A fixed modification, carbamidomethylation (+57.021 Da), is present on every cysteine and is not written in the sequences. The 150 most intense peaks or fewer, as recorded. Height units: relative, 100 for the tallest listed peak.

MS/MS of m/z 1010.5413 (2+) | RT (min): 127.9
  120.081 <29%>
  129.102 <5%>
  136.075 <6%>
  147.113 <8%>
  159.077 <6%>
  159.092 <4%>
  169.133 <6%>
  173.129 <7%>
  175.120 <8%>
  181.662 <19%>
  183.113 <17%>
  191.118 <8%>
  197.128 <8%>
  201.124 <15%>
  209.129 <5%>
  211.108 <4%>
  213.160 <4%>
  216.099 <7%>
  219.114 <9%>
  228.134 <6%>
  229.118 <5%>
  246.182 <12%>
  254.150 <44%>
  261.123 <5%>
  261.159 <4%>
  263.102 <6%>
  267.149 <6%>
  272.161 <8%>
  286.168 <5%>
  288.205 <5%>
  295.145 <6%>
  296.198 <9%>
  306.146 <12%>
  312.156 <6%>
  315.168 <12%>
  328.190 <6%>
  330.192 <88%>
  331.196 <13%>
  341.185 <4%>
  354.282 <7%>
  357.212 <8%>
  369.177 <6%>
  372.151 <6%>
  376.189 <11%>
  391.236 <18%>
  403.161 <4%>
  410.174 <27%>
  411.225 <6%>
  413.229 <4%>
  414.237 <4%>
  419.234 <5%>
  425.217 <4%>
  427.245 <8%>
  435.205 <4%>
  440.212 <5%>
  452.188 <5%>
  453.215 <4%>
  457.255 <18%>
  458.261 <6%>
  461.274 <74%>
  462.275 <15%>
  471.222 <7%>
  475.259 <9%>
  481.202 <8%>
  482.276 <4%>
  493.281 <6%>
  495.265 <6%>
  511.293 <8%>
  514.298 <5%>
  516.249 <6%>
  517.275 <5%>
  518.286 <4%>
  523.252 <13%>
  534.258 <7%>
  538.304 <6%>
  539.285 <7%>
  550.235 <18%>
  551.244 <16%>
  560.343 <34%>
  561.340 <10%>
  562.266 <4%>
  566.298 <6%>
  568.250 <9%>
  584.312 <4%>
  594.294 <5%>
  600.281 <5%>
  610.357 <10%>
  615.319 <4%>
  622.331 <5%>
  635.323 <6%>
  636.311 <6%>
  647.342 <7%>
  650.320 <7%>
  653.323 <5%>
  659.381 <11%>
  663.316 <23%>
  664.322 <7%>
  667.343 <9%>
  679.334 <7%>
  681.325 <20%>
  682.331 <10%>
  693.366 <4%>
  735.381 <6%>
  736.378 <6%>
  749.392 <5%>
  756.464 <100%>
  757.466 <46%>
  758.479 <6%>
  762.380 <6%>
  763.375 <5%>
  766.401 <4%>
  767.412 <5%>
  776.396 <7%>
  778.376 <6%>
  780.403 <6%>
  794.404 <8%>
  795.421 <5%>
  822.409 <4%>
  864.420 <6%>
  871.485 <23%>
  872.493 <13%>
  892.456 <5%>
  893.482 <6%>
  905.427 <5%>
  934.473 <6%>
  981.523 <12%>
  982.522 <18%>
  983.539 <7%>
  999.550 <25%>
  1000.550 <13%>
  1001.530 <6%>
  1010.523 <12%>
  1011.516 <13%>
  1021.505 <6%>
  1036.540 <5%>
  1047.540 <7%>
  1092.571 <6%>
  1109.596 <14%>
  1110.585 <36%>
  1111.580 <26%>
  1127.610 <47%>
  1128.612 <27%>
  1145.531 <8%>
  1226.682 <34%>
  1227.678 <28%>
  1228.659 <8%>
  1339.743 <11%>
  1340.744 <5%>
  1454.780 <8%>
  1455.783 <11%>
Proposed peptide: LSAFFDLVQQDPVVSQVK, probability 0.99
Modifications: none
Formula: C93H146N22O28
Intensity explained: 63%
Cleavages seen: 14 of 17
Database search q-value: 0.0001
Protein: Glycogen operon protein GlgX homolog (glgX, P9WQ25)
Observed mass: 2019.068 Da
Ion assignments:
* 120.081 = Imm-F
* 129.102 = y1-H2O
* 147.113 = y1
* 159.077 = internal SA
* 169.133 = internal PV-CO
* 173.129 = a2
* 183.113 = b2-H2O
* 191.118 = internal AF-CO
* 197.128 = internal PV
* 201.124 = b2
* 213.160 = internal LV
* 216.099 = internal SQ
* 219.114 = internal AF
* 228.134 = internal VQ
* 229.118 = internal DL
* 246.182 = y2
* 254.150 = b3-H2O
* 263.102 = internal FD
* 267.149 = internal FF-CO
* 272.161 = b3
* 295.145 = internal FF
* 296.198 = internal PVV
* 306.146 = internal SAF
* 312.156 = internal DPV
* 315.168 = internal VSQ
* 328.190 = internal DLV
* 357.212 = y3-NH3
* 372.151 = internal QQD
* 376.189 = internal FDL
* 391.236 = a4
* 410.174 = internal FFD
* 411.225 = internal DPVV
* 414.237 = internal VVSQ
* 419.234 = b4
* 440.212 = internal QDPV
* 453.215 = internal SAFF
* 461.274 = y4
* 462.275 = y4 13C
* 471.222 = internal VQQD
* 475.259 = internal FDLV
* 538.304 = a5
* 560.343 = y5
* 566.298 = b5
* 610.357 = internal PVVSQV
* 663.316 = b6-H2O
* 664.322 = b6-H2O 13C
* 681.325 = b6
* 682.331 = b6 13C
* 756.464 = y7
* 757.466 = y7 13C
* 776.396 = b7-H2O
* 794.404 = b7
* 871.485 = y8
* 872.493 = y8 13C
* 893.482 = b8
* 982.522 = y9-NH3
* 999.550 = y9
* 1000.550 = y9 13C
* 1001.530 = precursor-H2O(2+)
* 1109.596 = y10-H2O
* 1110.585 = y10-NH3
* 1111.580 = y10-NH3 13C
* 1127.610 = y10
* 1128.612 = y10 13C
* 1226.682 = y11
* 1227.678 = y11 13C
* 1454.780 = y13
* 1455.783 = y13 13C

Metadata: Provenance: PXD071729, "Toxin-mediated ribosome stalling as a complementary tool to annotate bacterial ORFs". organism=Mycobacterium tuberculosis H37Rv. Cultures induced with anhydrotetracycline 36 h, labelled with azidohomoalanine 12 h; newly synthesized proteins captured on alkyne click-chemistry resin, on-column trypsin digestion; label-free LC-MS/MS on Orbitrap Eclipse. Proteins were proteolysed with trypsin. The instrument was Orbitrap Eclipse.